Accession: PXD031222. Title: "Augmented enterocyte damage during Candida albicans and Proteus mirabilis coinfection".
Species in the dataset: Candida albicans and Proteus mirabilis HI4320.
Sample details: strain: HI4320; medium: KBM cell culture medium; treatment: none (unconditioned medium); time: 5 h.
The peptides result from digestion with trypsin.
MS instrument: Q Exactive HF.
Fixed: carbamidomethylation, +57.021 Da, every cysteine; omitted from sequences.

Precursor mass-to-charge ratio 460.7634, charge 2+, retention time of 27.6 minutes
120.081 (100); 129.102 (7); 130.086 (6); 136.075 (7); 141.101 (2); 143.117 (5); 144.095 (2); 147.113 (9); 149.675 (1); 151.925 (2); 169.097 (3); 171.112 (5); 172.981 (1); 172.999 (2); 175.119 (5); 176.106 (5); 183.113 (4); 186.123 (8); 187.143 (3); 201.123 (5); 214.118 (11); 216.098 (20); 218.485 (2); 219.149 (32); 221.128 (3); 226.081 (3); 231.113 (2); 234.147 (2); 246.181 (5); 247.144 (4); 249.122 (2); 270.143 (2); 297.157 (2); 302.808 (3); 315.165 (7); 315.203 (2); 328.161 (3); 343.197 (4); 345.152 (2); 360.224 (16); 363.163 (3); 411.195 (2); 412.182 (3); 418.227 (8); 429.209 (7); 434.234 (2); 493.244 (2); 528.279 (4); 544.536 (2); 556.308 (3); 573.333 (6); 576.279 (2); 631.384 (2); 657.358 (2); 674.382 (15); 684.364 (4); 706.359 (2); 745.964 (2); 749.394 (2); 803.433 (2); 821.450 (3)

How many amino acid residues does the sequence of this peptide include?
8 residues long.

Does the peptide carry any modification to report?
None to report.

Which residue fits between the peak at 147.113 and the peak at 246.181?
Taking the difference yields 99.068, in agreement with valine (V), residue mass 99.068.

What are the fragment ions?
120.08	imm(F)
219.15	a2
216.10	internal TN
360.22	y3
674.38	y6
214.12	internal NV
147.11	y1
186.12	internal NV-CO
429.21	internal TNVN
129.10	y1-H2O
315.17	internal TNV
573.33	y5
130.09	y1-NH3
246.18	y2
343.20	y3-NH3
247.14	b2
328.16	internal NVN
821.45	y7
363.16	internal FTN
556.31	y5-NH3
221.13	internal FT-CO
345.15	internal FTN-H2O
249.12	internal FT
803.43	y7-H2O
297.16	internal TNV-H2O
231.11	internal FT-H2O
657.36	y6-NH3

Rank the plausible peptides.
VFTNVNVK (99%)

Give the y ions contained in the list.
y1, y2, y3, y5, y6 and y7.